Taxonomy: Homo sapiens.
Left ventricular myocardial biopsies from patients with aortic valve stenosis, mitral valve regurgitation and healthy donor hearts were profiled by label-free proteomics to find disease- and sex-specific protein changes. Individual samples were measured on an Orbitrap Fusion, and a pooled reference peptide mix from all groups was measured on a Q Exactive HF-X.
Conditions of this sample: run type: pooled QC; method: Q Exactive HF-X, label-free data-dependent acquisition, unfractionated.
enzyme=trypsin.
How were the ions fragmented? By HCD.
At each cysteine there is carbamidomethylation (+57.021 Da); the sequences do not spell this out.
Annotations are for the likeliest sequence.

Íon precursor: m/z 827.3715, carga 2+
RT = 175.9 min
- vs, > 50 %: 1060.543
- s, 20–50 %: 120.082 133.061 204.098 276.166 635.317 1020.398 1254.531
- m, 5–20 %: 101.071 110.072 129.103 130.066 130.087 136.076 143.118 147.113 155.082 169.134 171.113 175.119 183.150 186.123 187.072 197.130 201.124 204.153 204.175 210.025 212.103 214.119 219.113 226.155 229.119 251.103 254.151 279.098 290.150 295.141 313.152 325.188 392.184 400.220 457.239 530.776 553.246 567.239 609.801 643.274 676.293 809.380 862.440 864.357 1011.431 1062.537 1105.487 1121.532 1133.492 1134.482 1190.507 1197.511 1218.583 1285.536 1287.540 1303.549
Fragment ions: 110.072 (imm(H)); 120.082 (imm(F)); 133.061 (y1); 136.076 (imm(Y)); 187.072 (y2-17); 204.098 (y2); 251.103 (a2); 254.151 (int GPV); 279.098 (b2); 325.188 (int GPVA); 392.184 (b3); 400.220 (y4); 457.239 (y5); 676.293 (b11^2+); 864.357 (b7); 1011.431 (b8); 1197.511 (b9); 1254.531 (b10)
Suggested sequence: DYLM(ox)STHFWGPVAN, probability 0.95
PTMs: oxidation on M4
Chemical formula: C76H104N18O22S
Precursor error: -0.5 ppm
Intensity explained: 30%
Organism: Homo sapiens
Observed mass: 1652.728 Da
Specificity: one end was not made by the enzyme
Residues whose order the peaks leave open: D1-Y2, M4-H7